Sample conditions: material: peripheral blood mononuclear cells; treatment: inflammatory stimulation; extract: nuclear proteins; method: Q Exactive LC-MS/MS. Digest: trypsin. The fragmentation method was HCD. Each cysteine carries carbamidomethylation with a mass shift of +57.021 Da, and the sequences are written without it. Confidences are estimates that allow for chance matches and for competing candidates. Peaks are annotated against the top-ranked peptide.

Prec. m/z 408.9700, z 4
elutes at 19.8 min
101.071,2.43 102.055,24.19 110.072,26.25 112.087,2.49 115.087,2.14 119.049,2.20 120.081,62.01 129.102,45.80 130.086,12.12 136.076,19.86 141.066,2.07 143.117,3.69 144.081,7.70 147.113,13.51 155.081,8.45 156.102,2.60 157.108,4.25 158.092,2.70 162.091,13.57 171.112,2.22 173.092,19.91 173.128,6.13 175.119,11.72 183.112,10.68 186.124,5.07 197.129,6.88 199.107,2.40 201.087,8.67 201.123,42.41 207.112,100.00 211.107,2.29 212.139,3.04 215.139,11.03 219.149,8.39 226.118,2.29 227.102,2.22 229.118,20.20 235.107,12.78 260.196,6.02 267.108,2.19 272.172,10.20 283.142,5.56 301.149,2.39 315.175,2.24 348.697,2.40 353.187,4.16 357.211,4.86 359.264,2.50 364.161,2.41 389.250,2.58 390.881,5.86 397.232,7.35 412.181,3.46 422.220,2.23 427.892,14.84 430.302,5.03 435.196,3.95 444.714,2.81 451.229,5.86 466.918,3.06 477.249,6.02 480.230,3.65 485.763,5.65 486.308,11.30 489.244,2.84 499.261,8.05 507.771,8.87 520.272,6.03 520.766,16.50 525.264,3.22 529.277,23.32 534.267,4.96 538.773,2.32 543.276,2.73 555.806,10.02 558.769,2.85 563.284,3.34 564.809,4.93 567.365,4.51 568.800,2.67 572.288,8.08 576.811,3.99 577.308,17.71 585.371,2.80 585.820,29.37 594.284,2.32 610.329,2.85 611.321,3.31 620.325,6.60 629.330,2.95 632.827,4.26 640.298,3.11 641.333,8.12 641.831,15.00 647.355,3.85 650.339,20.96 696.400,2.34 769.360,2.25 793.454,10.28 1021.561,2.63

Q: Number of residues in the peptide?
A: The peptide is 14 residues long.

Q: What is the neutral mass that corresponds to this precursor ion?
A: The calculation (m/z − 1.00728) × 4 returns 1631.851 Da.

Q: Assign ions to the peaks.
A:
- 207.112: a2
- 120.081: imm(F)
- 201.123: internal-LS
- 585.820: y10²⁺
- 102.055: imm(E)
- 529.277: y9²⁺
- 650.339: y11²⁺
- 229.118: internal-VE
- 173.092: internal-AE-CO
- 577.308: y10-NH3²⁺
- 520.766: y9-NH3²⁺
- 641.831: y11-NH3²⁺
- 235.107: b2
- 175.119: y1
- 183.112: internal-LS-H2O
- 272.172: y2
- 201.087: internal-AE
- 641.333: y11-H2O²⁺
- 173.128: internal-LS-CO
- 520.272: y9-H2O²⁺
- 477.249: y8-NH3²⁺
- 390.881: y10³⁺
- 485.763: y8²⁺
- 357.211: y5²⁺
- 157.108: y1-H2O
- 353.187: y9³⁺
- 576.811: y10-H2O²⁺
- 466.918: y12³⁺
- 158.092: y1-NH3
- 112.087: imm(R-NH3)
- 348.697: y5-NH3²⁺
- 538.773: b10²⁺
- 594.284: b11-H2O²⁺
- 211.107: internal-VE-H2O

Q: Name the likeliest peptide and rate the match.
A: SFVELSGAERERPR
ID confidence: high, 90%
Other possibilities: nothing close

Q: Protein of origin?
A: Nuclear pore complex protein Nup160 (NUP160, Q12769), residues 44 to 57.

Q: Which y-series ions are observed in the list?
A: y1, y2, y5, y8, y9, y10, y11 and y12.